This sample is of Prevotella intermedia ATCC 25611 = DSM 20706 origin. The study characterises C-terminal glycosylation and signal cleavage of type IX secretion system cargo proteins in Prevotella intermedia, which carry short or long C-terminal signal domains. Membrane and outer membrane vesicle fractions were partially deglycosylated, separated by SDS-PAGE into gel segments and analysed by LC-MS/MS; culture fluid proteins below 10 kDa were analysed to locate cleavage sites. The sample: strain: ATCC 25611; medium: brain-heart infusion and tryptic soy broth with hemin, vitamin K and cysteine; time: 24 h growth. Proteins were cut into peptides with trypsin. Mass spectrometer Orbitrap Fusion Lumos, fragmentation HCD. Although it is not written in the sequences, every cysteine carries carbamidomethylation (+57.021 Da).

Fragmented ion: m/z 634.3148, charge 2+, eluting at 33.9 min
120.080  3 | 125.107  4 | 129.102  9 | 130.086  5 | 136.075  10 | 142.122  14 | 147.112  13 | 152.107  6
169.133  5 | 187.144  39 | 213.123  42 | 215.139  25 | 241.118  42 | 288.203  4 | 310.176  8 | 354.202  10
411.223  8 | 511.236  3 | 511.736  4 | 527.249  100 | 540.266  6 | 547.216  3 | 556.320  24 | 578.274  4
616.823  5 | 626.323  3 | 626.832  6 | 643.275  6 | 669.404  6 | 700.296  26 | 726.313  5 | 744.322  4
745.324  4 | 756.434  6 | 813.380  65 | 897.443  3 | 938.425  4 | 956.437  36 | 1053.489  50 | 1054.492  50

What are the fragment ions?
147.112 (y1 +K); 310.176 (y2 +Y); 411.223 (y3 +T); 540.266 (y4 +E); 700.296 (y5 +C); 813.380 (y6 +L); 956.437 (y7 +E[+14.0157]); 1053.489 (y8 +P); 527.249 (y8++); 215.139 (b2 +LT); 129.102 (y1-H2O); 130.086 (y1-NH3); 938.425 (y7-H2O); 187.144 (a2); 213.123 (internal PE[+14.0157]-CO); 241.118 (internal PE[+14.0157]); 354.202 (internal PE[+14.0157]L); 643.275 (internal PE[+14.0157]LCE); 744.322 (internal PE[+14.0157]LCET); 136.075 (imm(Y)); 1054.492 (y8 13C)

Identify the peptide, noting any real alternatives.
LTPE[+14.0157]LCETYK, probability 90%